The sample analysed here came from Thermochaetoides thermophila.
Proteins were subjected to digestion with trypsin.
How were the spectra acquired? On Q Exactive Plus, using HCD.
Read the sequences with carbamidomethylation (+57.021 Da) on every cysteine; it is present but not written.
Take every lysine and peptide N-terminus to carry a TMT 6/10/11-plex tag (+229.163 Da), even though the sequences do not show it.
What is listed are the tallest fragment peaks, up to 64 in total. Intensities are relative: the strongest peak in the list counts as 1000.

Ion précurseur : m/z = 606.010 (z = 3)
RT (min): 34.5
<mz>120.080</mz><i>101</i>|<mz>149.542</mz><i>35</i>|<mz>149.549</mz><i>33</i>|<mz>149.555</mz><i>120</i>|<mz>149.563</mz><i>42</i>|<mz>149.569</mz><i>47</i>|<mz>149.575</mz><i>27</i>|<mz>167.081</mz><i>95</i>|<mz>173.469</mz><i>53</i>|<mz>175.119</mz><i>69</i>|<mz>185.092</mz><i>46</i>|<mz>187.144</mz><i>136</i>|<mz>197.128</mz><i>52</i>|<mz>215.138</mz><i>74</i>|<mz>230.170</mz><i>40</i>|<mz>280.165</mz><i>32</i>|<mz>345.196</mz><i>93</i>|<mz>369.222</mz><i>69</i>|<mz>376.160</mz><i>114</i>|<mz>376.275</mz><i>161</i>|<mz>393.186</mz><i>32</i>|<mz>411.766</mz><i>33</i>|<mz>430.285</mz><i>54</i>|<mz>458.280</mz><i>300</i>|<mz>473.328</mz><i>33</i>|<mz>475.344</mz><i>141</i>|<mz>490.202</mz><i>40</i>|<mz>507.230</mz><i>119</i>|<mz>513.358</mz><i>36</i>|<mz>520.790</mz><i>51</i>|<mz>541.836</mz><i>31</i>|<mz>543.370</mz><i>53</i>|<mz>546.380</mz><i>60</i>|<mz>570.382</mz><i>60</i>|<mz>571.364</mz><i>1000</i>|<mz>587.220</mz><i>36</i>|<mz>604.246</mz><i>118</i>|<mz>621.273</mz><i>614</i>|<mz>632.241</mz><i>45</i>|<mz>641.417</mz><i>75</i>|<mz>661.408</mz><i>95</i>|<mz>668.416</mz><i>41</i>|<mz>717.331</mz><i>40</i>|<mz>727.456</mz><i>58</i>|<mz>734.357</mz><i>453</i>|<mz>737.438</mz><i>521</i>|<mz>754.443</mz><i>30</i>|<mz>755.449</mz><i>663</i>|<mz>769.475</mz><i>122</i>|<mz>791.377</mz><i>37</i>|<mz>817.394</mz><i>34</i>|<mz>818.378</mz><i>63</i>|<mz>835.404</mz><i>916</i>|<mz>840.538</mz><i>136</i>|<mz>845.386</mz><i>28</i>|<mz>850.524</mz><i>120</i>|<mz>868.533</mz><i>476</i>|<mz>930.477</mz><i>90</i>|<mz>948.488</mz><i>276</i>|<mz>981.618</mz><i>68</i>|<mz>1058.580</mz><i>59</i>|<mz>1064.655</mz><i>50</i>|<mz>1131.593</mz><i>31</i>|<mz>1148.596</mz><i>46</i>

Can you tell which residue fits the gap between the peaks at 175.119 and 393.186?
Delta = 218.067; match: tryptophan (W) with dioxidation (residue mass 218.069).

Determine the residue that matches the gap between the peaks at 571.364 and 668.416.
The residue mass of proline (P) is 97.053, which matches the gap of 97.052.

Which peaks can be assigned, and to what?
175.119 -> y1 +R, 393.186 -> y2 +W(diox), 507.230 -> y3 +N, 621.273 -> y4 +N, 734.357 -> y5 +L, 835.404 -> y6 +T, 948.488 -> y7 +L, 1148.596 -> y9 +SL, 345.196 -> b1 +D, 458.280 -> b2 +L, 571.364 -> b3 +L, 668.416 -> b4 +P, 755.449 -> b5 +S, 868.533 -> b6 +L, 981.618 -> b7 +L, 376.160 -> y2-NH3, 490.202 -> y3-NH3, 604.246 -> y4-NH3, 717.331 -> y5-NH3, 817.394 -> y6-H2O, 818.378 -> y6-NH3, 930.477 -> y7-H2O, 737.438 -> b5-H2O, 850.524 -> b6-H2O, 1064.655 -> b8-H2O, 430.285 -> a2, 543.370 -> a3, 727.456 -> a5, 840.538 -> a6, 167.081 -> int PS-H2O, 185.092 -> int PS, 187.144 -> int LT-CO, 197.128 -> int LT-H2O, 215.138 -> int LT, 230.170 -> intact tag

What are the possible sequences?
- DLLPSLLTLNNW(diox)R - 90%